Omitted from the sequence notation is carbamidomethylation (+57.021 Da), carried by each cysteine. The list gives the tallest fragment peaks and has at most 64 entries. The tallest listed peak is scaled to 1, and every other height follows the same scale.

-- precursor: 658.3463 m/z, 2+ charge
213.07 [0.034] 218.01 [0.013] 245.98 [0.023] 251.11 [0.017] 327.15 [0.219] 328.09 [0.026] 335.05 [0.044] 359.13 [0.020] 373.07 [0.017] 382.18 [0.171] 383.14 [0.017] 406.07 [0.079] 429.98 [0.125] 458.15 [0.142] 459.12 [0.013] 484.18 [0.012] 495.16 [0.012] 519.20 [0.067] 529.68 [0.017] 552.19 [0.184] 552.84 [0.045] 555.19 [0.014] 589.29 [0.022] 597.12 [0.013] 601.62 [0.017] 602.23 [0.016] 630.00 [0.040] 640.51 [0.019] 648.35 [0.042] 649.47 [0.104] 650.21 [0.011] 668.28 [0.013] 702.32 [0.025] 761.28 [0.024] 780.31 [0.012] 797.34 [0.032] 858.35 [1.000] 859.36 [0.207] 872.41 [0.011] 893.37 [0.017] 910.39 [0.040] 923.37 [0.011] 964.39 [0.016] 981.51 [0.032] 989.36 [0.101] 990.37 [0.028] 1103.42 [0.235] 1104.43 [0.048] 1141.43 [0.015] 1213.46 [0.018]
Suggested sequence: LVNMPLELACR, probability 99%
Modifications: only the fixed ones | Chemical formula: C56H98N16O16S2 | Matched intensity: 82% | Bonds covered: 9 of 10 | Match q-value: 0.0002 | Observed mass: 1314.678 Da | Residues the ladder does not order: L1-V2
Marked peaks:
y7	858.35
y9	1103.42
b3	327.15
y7 isotope	859.36
y9^2	552.19
b4	458.15
y7^2	429.98
parent-18^2	649.47
y8	989.36
y3	406.07
y4	519.20
y9 isotope	1104.43
y2	335.05
y5	648.35
b8	910.39
b2	213.07
b7	797.34
b9	981.51
y8 isotope	990.37
y6	761.28
b10	1141.43
b5	555.19
b4 isotope	459.12
b6	668.28

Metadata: Sample details: run type: standard; material: synthetic tryptic peptide pool. Measured on Orbitrap Fusion ETD (CID). MS2 resolution: low (0.5 m/z tolerance). Source: synthetic peptides.